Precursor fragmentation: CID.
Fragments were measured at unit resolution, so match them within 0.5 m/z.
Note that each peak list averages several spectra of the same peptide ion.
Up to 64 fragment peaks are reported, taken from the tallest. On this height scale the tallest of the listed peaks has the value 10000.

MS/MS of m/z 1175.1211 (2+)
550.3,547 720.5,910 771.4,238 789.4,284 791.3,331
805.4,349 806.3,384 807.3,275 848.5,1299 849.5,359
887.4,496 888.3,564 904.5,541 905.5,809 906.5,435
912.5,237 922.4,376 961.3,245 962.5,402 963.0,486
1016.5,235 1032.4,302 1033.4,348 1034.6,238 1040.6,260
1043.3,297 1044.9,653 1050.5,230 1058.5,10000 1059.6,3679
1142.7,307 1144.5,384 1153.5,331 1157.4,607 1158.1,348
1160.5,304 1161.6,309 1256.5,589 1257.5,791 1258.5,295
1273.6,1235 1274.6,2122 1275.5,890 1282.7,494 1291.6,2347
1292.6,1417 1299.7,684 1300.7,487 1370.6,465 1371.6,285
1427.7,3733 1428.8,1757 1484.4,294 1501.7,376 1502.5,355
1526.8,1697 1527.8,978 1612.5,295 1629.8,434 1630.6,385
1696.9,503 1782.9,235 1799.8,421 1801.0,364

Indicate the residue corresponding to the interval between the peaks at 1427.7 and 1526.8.
That is a gap of 99.1, so it matches valine (V) (residue mass 99.1).

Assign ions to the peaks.
* 550.3 = y5
* 720.5 = y7 +GI
* 791.3 = y8 +A
* 848.5 = y9 +G
* 1058.5 = y11 +PL
* 1299.7 = y13 +QI
* 1427.7 = y15 +GA
* 1526.8 = y16 +V
* 1696.9 = y18 +GI
* 963.0 = y21++ +GGN
* 922.4 = b9
* 1050.5 = b11 +GA
* 1291.6 = b13 +QI
* 1501.7 = b15 +PL
* 1629.8 = b17 +GA
* 1799.8 = b19 +GI
* 1040.6 = y11-H2O
* 1282.7 = y13-NH3
* 805.4 = b8-H2O
* 806.3 = b8-NH3
* 904.5 = b9-H2O
* 905.5 = b9-NH3
* 962.5 = b10-NH3
* 1032.4 = b11-H2O
* 1033.4 = b11-NH3
* 1160.5 = b12-H2O
* 1161.6 = b12-NH3
* 1273.6 = b13-H2O
* 1274.6 = b13-NH3
* 1370.6 = b14-H2O
* 1782.9 = b19-NH3
* 849.5 = y9 iso1
* 906.5 = b9-NH3 iso1
* 1034.6 = b11-NH3 iso1
* 1059.6 = y11 iso1
* 1275.5 = b13-NH3 iso1
* 1292.6 = b13 iso1
* 1300.7 = y13 iso1
* 1428.8 = y15 iso1
* 1502.5 = b15 iso1
* 1527.8 = y16 iso1
* 1801.0 = b19 iso1

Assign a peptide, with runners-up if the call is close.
{"NFYGGNGIVGAQIPLGAGIGFAQK": 0.99}

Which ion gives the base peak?
Identity of m/z 1058.5: y11 - the last 11 residues (PLGAGIGFAQK), charge 1+.

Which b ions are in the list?
b9, b11, b13, b15, b17 and b19.

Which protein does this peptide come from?
Pyruvate dehydrogenase E1 component subunit alpha, mitochondrial (pda1, Q10489), residues 176 to 199.